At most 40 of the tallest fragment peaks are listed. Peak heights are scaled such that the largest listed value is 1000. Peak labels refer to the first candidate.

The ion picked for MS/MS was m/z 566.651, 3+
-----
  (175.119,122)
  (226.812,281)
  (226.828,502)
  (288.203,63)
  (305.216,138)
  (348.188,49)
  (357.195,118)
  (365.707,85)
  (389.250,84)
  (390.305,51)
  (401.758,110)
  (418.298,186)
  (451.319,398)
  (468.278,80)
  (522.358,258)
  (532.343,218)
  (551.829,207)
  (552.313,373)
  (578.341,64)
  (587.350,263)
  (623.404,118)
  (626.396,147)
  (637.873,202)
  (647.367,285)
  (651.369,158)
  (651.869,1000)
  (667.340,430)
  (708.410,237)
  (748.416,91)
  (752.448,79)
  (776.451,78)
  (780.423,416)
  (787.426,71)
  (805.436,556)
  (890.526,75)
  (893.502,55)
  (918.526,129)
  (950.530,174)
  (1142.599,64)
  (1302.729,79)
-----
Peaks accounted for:
y1 175.119
y2 288.203
y3 389.250
y4 552.313
y5 667.340
y6 780.423
y7 893.502
y8 950.530
b1 418.298
b2 532.343
b3 647.367
b4 748.416
b5 805.436
b6 918.526
b5-H2O 787.426
a1 390.305
a6 890.526
whole tag 305.216
First choice: (+304.21)-LNDTGLLDYTIR (firm, 99%)
Modifications: a TMTpro tag on the N-terminus
Elemental formula: C69[13C]7H125N17[15N]2O24
Calculated monoisotopic mass: 1696.9320 Da
Bond coverage: 11 of 11
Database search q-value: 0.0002
Protein match: Uncharacterized protein (Bd3599, Q6MHF0)
Measured neutral mass: 1696.931 Da

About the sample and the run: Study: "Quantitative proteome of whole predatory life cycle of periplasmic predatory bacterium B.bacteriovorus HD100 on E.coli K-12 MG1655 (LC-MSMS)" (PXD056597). Organism of origin: Bdellovibrio bacteriovorus HD100. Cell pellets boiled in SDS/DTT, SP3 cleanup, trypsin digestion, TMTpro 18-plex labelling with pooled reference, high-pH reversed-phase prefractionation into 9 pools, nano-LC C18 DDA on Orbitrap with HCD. Sample details: strain: HD100 and K-12 MG1655; material: cell pellet; genotype: wild type; medium: Ca/HEPES buffer. Digestion of the proteins employed trypsin. Mass spectrometer used: Orbitrap Fusion Lumos.